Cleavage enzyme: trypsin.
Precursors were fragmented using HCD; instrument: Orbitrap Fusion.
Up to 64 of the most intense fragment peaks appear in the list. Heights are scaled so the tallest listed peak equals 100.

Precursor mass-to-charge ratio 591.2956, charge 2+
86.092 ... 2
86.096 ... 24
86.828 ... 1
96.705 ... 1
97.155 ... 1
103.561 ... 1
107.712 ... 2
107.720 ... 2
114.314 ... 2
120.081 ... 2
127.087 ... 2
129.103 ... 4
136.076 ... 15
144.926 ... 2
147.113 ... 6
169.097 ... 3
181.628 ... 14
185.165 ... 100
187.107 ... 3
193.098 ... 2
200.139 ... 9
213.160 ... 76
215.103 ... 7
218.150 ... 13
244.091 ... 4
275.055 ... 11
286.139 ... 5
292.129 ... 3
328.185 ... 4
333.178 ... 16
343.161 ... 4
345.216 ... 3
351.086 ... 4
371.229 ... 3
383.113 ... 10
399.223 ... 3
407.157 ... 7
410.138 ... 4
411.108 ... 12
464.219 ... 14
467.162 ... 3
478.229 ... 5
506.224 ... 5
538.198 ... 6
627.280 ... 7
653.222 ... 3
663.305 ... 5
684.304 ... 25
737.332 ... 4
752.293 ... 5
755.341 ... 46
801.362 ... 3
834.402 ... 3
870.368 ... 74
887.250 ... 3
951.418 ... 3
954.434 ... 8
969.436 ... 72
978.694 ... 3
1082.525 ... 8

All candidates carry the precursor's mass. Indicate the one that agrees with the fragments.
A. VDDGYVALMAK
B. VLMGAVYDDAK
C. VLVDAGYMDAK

Candidate C, VLVDAGYMDAK. Matches among the b and y ions: 4 for A, 6 for B and 11 for C.

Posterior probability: 99%
Interpreted peaks: 185.17 [a2]; 213.16 [b2]; 870.37 [y8]; 969.44 [y9]; 755.34 [y7]; 684.30 [y6]; 86.10 [immonium L/I]; 333.18 [y3]; 136.08 [immonium Y]; 464.22 [y4]; 218.15 [y2]; 200.14 [y2-H2O]; 1082.53 [y10]; 215.10 [int(VD)]; 627.28 [y5]; 407.16 [int(DAGY)]; 147.11 [y1]; 286.14 [int(VDA)]; 410.14 [int(YMD)]; 129.10 [y1-H2O]; 244.09 [int(DAG)]; 343.16 [int(VDAG)]; 328.19 [int(LVD)]; 737.33 [y7-H2O]; 187.11 [int(VD-CO)]; 467.16 [int(GYMD)]; 951.42 [y9-H2O]; 399.22 [int(LVDA)]; 292.13 [int(AGY)]